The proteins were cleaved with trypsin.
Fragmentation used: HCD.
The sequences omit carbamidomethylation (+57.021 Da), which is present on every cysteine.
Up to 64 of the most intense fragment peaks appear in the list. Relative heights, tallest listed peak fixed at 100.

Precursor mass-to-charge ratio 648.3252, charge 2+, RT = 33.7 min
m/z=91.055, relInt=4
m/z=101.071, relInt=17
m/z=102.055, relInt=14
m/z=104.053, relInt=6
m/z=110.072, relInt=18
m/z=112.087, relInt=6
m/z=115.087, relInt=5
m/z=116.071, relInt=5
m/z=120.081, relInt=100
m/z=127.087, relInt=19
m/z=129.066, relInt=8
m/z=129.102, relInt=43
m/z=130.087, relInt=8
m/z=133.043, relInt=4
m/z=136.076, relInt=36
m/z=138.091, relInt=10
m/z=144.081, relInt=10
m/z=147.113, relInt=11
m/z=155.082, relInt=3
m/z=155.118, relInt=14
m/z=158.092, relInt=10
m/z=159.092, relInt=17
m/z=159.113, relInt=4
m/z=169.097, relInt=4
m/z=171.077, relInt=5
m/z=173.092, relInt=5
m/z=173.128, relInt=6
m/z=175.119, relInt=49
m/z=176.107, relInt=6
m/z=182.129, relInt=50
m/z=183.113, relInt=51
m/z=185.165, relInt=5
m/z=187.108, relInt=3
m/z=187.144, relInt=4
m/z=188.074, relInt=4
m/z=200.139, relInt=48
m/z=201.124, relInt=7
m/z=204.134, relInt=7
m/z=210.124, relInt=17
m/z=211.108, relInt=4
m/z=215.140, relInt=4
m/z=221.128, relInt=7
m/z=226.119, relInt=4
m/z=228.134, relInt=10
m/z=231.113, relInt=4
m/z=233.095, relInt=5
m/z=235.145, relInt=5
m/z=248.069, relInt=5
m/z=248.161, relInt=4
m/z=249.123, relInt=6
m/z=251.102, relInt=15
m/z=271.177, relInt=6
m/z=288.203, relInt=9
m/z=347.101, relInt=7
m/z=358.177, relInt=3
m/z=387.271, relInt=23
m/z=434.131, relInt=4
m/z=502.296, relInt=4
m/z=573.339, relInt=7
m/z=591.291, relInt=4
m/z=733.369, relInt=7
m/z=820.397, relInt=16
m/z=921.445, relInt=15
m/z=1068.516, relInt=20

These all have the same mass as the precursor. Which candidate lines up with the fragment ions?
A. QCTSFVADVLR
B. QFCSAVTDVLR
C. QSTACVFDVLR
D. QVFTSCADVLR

Selected: D, QVFTSCADVLR.

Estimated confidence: 99%
Peak assignments: y1 175.119, y2 288.203, y3 387.271, y4 502.296, y5 573.339, y6 733.369, y7 820.397, y8 921.445, y9 1068.516, b2 228.134, y1-17 158.092, y2-17 271.177, b2-18 210.124, b2-17 211.108, b3-17 358.177, a1 101.071, a2 200.139, internal FT-28 221.128, internal FT-18 231.113, internal SC 248.069, internal FT 249.123, internal CAD 347.101, internal SCAD 434.131, Imm-R-17 112.087, Imm-F 120.081, Imm-C(cam) 133.043